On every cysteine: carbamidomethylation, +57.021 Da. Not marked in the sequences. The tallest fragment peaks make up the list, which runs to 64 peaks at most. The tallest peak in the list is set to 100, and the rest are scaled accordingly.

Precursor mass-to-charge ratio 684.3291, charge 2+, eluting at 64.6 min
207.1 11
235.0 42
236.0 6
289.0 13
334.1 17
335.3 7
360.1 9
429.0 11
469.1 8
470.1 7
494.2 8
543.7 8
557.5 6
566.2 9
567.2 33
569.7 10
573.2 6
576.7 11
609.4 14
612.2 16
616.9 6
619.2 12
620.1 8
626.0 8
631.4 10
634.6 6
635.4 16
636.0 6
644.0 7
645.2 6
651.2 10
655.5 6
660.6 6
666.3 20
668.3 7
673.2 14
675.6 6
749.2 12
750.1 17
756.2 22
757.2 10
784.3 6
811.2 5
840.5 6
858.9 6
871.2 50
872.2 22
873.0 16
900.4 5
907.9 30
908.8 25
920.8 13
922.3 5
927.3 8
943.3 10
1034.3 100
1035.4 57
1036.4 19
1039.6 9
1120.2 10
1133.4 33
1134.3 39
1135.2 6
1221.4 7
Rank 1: YAVYDFDFVTK, 99%
PTMs: none
Chemical formula: C67H90N12O19
Theoretical neutral mass: 1366.6445 Da
Mass error: -0.6 ppm
Matched intensity: 48%
Cleavages seen: 8 of 10
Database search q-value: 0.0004
Neutral mass: 1366.644 Da
Order not fixed by the main ion series: Y1-A2, F8-V9
Peak identities:
- 207.1: a2+
- 235.0: b2+
- 334.1: b3+
- 469.1: a4+
- 494.2: y4+
- 567.2: y9++
- 609.4: y5+
- 612.2: b5+
- 756.2: y6+
- 757.2: y6+ isotope
- 871.2: y7+
- 872.2: y7+ isotope
- 1034.3: y8+
- 1035.4: y8+ isotope
- 1120.2: b9+
- 1133.4: y9+
- 1221.4: b10+

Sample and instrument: The protease used was trypsin. The fragmentation method was CID. Fragment masses are of low resolution, good to about 0.5 m/z.